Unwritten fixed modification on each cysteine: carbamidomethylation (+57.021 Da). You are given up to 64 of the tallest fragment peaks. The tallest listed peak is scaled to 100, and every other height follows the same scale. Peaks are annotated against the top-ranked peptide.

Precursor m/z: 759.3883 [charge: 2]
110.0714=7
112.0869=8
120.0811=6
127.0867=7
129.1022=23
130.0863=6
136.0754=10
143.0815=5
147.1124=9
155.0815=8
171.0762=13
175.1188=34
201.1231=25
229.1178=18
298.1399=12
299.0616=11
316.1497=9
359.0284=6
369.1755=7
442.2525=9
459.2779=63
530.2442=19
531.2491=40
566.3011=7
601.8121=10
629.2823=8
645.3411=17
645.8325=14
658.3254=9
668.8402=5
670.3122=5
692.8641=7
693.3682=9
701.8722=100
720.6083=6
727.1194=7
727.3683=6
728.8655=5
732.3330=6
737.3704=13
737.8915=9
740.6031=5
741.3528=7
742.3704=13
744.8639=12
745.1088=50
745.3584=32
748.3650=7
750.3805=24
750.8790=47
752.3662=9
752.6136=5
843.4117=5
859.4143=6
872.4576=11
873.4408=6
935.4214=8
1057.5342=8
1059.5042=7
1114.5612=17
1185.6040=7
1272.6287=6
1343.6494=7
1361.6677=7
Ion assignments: 175.1188 (y1) | 459.2779 (y3) | 566.3011 (y10(2+)) | 601.8121 (y11(2+)) | 701.8722 (y13(2+)) | 229.1178 (b2) | 316.1497 (b3) | 629.2823 (b7) | 742.3704 (b8) | 843.4117 (b9) | 1059.5042 (b11) | 1343.6494 (b13) | 442.2525 (y3-NH3) | 658.3254 (y5-NH3) | 872.4576 (y7-NH3) | 1057.5342 (y9-NH3) | 1114.5612 (y10-NH3) | 1185.6040 (y11-NH3) | 1272.6287 (y12-NH3) | 692.8641 (y13-H2O(2+)) | 693.3682 (y13-NH3(2+)) | 298.1399 (b3-H2O) | 369.1755 (b4-H2O) | 201.1231 (a2) | 750.3805 (parent-H2O(2+)) | 750.8790 (parent-NH3(2+)) | 112.0869 (immonium R-NH3)
Top hit: DLSAGGQLTTDQRR (99%)
Mods: none | Chemical formula: C60H104N22O24 | Calculated monoisotopic mass: 1516.7594 Da | Precursor mass error: +1.8 ppm | Matched intensity: 54% | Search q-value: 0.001 | Source protein: Ras GTPase-activating-like protein IQGAP1 (IQGAP1, P46940) | Residues: 1210-1223 | Organism: Homo sapiens | Precursor neutral mass: 1516.762 Da | Specificity: one end was not made by the enzyme | Stretches of unproven order: G5-Q7, T10-D11, Q12-R13

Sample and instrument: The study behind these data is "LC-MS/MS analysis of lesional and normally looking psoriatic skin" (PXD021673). The biological source of the sample is Homo sapiens. Sample conditions: material: healthy skin; clinical group: healthy volunteer. Digested with trypsin. Which instrument and fragmentation? Q Exactive and HCD.